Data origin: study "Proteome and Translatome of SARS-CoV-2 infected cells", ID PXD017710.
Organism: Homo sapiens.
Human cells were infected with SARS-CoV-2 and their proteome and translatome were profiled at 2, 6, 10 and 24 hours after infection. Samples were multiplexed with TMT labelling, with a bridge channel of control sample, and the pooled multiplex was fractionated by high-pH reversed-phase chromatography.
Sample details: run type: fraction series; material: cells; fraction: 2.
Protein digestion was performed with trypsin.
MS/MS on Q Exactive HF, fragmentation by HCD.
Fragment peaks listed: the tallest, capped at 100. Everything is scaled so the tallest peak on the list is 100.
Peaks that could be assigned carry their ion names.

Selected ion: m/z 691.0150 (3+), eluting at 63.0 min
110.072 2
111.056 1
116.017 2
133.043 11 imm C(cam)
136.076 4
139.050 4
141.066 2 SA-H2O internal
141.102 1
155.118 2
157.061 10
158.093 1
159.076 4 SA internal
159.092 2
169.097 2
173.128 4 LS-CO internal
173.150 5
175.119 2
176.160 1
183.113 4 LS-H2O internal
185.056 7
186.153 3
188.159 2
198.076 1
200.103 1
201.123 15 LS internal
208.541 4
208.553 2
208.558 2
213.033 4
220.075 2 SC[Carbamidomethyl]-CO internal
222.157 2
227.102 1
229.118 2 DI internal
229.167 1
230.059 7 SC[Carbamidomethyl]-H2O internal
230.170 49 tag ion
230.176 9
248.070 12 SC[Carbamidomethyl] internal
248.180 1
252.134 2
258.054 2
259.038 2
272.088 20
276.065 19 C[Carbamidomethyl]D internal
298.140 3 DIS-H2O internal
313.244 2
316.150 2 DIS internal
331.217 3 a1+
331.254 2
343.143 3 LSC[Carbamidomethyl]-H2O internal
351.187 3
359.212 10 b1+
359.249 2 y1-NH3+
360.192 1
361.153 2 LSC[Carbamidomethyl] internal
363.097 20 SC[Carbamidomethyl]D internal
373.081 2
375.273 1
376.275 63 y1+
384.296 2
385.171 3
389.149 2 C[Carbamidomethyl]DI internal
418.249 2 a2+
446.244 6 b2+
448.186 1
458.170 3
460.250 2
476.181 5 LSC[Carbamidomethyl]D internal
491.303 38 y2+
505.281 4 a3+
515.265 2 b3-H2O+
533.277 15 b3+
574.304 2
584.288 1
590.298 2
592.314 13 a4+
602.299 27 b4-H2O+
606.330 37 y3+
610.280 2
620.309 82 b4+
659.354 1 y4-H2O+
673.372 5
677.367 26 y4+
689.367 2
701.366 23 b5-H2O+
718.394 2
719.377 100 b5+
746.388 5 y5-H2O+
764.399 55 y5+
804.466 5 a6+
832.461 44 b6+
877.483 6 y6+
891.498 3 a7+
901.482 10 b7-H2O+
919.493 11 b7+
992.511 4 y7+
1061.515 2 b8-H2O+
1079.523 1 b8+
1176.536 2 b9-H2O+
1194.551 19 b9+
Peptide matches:
1. [TMT6plex]-ESSSVLSC[Carbamidomethyl]DISADDK[TMT6plex] (prob. 99%)
Modifications: a TMT 6/10/11-plex tag on the N-terminus, carbamidomethylation on C8 and a TMT 6/10/11-plex tag on K15
Calculated monoisotopic mass: 2070.0193 Da
Intensity explained: 84%
From protein: Transducin-like enhancer protein 3 (TLE3, Q04726)
Organism: Homo sapiens
Observed mass: 2070.023 Da
Residues whose order the peaks leave open: none